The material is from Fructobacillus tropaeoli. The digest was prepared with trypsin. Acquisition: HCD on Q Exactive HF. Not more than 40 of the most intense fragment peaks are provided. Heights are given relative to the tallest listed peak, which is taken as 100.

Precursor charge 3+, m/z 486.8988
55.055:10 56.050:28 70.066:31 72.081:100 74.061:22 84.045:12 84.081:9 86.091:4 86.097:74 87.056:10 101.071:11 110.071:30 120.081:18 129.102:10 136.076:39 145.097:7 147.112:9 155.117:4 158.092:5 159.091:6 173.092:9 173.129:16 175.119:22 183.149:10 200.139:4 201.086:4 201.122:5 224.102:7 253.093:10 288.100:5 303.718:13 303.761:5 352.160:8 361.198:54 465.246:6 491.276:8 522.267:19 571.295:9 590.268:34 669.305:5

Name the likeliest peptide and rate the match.
HDVLGM[Oxidation]TVGGDWR
Posterior probability: 0.99
Lower-ranked matches: none

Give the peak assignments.
  175.119 y1
  361.198 y2
  590.268 y5
  253.093 b2
  352.160 b3
  465.246 b4
  522.267 b5
  669.305 b6
  158.092 y1-NH3
  173.129 int. TV-CO
  201.122 int. TV
  72.081 immonium V
  74.061 immonium T
  86.097 immonium L/I
  110.071 immonium H
  159.091 immonium W

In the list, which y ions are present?
y1, y2 and y5.

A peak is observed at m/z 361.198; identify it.
The annotation at m/z 361.198 is y2, which stands for the last 2 residues (WR), charge 1+.

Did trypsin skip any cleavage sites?
Zero.

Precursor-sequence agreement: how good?
+1.7 ppm, based on a calculated m/z of 486.8980.